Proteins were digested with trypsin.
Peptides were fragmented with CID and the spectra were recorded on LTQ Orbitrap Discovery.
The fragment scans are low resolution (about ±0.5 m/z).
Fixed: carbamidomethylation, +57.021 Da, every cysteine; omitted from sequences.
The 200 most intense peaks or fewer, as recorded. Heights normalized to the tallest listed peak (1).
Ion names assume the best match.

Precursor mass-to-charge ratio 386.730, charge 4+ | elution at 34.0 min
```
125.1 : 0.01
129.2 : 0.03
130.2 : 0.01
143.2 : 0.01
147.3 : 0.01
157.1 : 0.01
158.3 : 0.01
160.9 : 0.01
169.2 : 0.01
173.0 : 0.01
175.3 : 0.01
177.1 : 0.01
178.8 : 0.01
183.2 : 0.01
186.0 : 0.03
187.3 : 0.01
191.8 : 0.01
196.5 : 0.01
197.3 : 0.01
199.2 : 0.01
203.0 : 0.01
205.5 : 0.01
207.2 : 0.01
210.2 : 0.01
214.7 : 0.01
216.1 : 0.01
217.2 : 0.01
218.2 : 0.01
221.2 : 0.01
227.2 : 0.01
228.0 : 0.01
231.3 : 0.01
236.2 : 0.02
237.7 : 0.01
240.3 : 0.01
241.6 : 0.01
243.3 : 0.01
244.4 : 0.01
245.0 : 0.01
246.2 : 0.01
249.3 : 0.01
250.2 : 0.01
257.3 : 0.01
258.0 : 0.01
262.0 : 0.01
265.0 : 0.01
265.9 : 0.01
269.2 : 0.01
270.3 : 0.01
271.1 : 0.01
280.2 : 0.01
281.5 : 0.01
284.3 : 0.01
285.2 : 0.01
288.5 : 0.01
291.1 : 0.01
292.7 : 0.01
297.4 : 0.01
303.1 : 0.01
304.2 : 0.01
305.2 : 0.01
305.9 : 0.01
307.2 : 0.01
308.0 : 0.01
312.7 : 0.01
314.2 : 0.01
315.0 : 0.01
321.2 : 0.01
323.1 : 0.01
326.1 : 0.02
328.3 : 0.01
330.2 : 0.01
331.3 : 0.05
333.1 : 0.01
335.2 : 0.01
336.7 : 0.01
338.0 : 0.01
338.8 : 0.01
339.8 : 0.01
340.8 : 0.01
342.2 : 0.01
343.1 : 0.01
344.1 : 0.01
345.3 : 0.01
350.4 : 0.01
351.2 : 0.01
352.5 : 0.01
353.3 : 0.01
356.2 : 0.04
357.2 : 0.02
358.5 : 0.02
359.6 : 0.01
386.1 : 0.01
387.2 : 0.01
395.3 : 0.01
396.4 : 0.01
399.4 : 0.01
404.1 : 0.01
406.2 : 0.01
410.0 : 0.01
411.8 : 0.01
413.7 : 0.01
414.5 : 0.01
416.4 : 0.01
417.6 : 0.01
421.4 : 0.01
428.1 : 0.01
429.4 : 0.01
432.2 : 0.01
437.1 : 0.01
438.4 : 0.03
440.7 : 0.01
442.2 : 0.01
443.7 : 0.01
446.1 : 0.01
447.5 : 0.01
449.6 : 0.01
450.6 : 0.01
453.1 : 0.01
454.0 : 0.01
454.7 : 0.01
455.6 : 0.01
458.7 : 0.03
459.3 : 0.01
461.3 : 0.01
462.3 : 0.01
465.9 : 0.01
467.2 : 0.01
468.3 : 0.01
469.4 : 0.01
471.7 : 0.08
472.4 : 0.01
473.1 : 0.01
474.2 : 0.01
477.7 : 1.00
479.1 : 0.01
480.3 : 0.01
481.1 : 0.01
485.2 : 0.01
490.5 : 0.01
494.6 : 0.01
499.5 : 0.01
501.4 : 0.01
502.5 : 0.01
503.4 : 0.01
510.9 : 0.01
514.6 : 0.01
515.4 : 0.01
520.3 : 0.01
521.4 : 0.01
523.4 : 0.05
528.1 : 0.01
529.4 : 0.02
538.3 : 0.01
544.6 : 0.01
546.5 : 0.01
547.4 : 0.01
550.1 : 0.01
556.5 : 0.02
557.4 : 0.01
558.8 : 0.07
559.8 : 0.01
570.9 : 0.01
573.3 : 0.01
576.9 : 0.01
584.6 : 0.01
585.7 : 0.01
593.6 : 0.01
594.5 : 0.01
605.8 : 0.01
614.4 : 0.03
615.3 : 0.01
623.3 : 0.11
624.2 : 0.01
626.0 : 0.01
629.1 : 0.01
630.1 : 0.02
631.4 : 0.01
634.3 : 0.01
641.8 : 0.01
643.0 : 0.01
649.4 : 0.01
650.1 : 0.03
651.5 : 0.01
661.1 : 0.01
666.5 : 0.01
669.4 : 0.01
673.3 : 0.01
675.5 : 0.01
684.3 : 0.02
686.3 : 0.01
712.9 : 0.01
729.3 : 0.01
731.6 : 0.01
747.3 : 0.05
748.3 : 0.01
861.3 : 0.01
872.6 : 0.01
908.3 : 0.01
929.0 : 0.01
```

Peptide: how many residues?
Its length is 14 residues.

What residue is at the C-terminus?
Lysine, K.

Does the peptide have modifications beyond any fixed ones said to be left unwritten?
No.

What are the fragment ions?
y6: 747.3
y7(2+) +K: 438.4
y9(2+) +GL: 523.4
y10(2+) +A: 558.8
y11(2+) +E: 623.3
y12(3+) +K: 458.7
y13(3+) +G: 477.7
y3-H2O: 356.2
y11-H2O(2+): 614.4
y6 13C: 748.3

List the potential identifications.
LGKEAGLKPFEQVK (99%)

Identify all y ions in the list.
y6, y7, y9, y10, y11, y12 and y13.

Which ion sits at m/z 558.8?
m/z 558.8 is assigned as y10(2+), that is, the last 10 residues (AGLKPFEQVK), charge 2+.

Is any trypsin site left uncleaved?
Count: 1. Location: after K3.

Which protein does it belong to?
Long-chain-fatty-acid--CoA ligase 1 (Acsl1, P41216), residues 642 to 655.